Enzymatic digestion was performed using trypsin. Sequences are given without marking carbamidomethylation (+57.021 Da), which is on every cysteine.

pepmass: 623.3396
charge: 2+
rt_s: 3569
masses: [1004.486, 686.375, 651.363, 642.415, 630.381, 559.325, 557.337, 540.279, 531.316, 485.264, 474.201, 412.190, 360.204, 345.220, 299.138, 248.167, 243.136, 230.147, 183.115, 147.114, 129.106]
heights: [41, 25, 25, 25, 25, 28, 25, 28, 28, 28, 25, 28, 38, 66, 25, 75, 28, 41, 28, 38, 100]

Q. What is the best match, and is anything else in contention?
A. KLGADMVVSPTK
Confidence: 99%

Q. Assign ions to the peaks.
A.
147.114	y1
248.167	y2
345.220	y3
531.316	y5
630.381	y6
1004.486	y10
485.264	b5
129.106	y1-H2O
230.147	y2-H2O